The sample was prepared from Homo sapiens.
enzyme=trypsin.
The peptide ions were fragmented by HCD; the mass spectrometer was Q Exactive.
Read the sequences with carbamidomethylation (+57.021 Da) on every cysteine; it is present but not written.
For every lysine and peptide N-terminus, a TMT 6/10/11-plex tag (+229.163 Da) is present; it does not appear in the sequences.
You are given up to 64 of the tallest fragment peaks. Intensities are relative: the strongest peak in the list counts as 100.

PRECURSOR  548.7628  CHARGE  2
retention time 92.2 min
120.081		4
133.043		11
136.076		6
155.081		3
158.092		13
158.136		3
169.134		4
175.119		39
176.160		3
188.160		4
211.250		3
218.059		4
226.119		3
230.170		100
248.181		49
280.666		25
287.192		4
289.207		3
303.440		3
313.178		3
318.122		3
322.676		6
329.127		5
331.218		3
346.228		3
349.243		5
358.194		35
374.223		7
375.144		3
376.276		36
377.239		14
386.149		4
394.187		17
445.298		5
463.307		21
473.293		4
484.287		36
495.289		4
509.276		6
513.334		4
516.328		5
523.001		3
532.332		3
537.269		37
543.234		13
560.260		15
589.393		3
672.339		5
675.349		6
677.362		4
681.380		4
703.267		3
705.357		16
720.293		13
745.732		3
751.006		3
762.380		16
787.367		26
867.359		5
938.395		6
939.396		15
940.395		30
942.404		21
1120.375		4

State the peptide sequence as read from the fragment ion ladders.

The neutral mass of the precursor (m/z 548.7628, 2+) is 1095.511 Da.

y series (read from the C-terminus; start 19.018, water plus a proton):
y1 175.119: +156.101 = R
y(n) 560.260: +385.141 = an open gap
y(n) 720.293: +160.033 = C(+57.02)
What remains between the final y ion and the whole peptide (MH+)? 376.23 = F with the terminal +229.16

b fragments, read from the N-terminus, starting with one proton (1.007):
b1 377.239: +376.232 = F with the terminal +229.16
b2 537.269: +160.030 = C(+57.02)
b4 705.357: +168.088 = maybe A + P; order not shown
b5 762.380: +57.023 = G
Interval from the last b ion to the full peptide (MH+ less H2O): 316.13 = maybe C(+57.02) + R; order not shown

Between the cleavages of b 762.380 and y 175.119, by the precursor mass: 160.03 = C(+57.02)

Partial sequence: FC{168.088}GCR.

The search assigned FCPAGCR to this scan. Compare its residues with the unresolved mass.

168.088 = PA (calculated 168.090)
Its calculated mass is 1095.516 Da, and the precursor gives 1095.511.

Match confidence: confident
Annotated peaks:
ion	m/z
immonium F	120.081
immonium C(cam)	133.043
y1-NH3	158.092
y1	175.119
internal PAG	226.119
intact tag	230.170
y2-NH3	318.122
internal CPA	329.127
a1	349.243
y3-NH3	375.144
b1	377.239
internal CPAG	386.149
a2	509.276
b2	537.269
y5-NH3	543.234
y5	560.260
a4	677.362
y6-NH3	703.267
b4	705.357
y6	720.293
b5	762.380